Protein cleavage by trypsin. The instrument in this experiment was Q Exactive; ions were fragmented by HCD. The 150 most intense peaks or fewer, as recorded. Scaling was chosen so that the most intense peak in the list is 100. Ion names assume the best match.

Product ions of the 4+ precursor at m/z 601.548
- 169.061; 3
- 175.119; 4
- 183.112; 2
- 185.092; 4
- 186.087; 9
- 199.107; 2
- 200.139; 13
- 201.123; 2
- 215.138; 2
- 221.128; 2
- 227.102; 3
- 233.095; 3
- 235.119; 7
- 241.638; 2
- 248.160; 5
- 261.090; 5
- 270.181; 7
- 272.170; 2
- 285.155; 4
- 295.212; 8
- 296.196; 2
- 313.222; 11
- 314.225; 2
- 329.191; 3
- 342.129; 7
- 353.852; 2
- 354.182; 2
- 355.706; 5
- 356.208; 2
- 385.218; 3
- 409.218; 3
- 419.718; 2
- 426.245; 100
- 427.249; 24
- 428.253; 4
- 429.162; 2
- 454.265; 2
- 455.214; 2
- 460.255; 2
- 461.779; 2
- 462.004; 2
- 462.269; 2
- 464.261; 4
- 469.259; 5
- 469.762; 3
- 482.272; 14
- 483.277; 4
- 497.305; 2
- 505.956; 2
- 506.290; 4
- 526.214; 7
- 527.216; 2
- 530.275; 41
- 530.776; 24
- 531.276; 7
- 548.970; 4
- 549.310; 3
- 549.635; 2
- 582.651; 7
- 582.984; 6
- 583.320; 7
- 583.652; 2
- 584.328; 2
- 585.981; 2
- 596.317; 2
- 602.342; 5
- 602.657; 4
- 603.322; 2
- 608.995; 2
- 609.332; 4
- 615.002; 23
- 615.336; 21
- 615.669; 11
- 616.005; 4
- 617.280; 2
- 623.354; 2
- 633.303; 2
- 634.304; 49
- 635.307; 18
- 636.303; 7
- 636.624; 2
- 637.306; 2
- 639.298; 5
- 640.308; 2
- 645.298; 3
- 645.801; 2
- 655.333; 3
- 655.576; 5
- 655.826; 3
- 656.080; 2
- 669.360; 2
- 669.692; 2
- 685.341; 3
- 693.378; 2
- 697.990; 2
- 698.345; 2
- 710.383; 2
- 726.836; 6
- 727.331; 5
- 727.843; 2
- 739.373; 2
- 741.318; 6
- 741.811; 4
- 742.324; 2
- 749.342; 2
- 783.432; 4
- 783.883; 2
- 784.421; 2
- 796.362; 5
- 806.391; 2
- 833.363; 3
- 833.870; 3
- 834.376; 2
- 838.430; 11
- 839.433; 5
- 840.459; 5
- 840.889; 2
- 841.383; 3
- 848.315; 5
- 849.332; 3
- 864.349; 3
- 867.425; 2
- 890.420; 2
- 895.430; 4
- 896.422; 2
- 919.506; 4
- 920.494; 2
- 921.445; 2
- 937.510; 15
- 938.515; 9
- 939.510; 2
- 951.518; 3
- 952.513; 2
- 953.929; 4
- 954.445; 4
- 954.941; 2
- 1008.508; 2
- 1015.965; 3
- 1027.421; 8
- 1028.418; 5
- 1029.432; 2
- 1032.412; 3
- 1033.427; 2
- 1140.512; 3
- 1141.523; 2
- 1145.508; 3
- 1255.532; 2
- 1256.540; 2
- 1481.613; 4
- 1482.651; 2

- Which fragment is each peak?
  y1 175.119; b2-NH3 183.112; b2 200.139; y2 272.170; b3-H2O 295.212; b3-NH3 296.196; b3 313.222; b3 iso1 314.225; y3 329.191; int. PED 342.129; y10(3+) 353.852; y4-NH3 409.218; b8(2+) 419.718; y4 426.245; y4 iso1 427.249; y4 iso2 428.253; int. SPED 429.162; int. PEDI 455.214; b5 497.305; int. PSPED 526.214; int. PSPED iso1 527.216; y10(2+) 530.275; y10(2+) iso1 530.776; y10(2+) iso2 531.276; int. PRHGAD 634.304; int. PRHGAD iso1 635.307; int. PSPEDI 639.298; y12(2+) 645.298; y12(2+) iso1 645.801; y13(2+) 726.836; y13(2+) iso1 727.331; y8 806.391; b8 838.430; b8 iso1 839.433; y15(2+) 840.889; b16(2+) 896.422; b9 951.518; b9 iso1 952.513; y17(2+) 953.929

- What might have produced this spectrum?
  AKLPSPEDIYDDPRHGADPGPR - confident

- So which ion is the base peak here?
  Ion: y4. m/z: 426.245. Corresponds to the last 4 residues (PGPR), charge 1+.

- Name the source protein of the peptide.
  DEAD-box RNA helicase-like protein (CCNA_01546, A0A0H3C896), residues 425 to 446.

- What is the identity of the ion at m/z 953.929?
  The m/z 953.929 peak is y17(2+), meaning the last 17 residues (PEDIYDDPRHGADPGPR), charge 2+.